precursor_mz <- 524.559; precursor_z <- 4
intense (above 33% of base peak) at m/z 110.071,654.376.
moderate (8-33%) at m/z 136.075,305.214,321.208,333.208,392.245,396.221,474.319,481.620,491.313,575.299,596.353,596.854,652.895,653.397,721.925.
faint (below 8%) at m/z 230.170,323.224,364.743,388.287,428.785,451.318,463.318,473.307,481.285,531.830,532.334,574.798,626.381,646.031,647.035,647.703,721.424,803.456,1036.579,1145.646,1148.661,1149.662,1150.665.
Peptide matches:
* [TMTpro]-SVYHLEDIVRQK[TMTpro], probability 99%
Modified residues: a TMTpro tag on the N-terminus and a TMTpro tag on K12
Backbone bonds with an ion: 8 of 11
Protein match: E3 ubiquitin-protein ligase TRIP12 (TRIP12, Q14669)
Residues: 1748-1759
Species: Homo sapiens
Order not fixed by the main ion series: I8-Q11
Peak labels: imm. H 110.071, imm. Y 136.075, cleaved tag 305.214, b1 392.245, b4++ 396.221, y1 451.318, a2 463.318, b2-H2O 473.307, y5++ 474.319, y9+++ 481.285, y9+++ isotope 481.620, b2 491.313, y6++ 531.830, y6++ isotope 532.334, b7++ 574.798, b7++ isotope 575.299, y7++ 596.353, y7++ isotope 596.854, a3 626.381, y8++ 652.895, y8++ isotope 653.397, b3 654.376, y9++ 721.424, y9++ isotope 721.925

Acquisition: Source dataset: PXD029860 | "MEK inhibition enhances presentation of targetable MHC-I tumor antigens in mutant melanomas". The sample comes from Homo sapiens. Sample conditions: strain: SK-MEL-28; material: melanoma cells. The sample was digested using trypsin. Which instrument and fragmentation? Orbitrap Exploris 480 and HCD.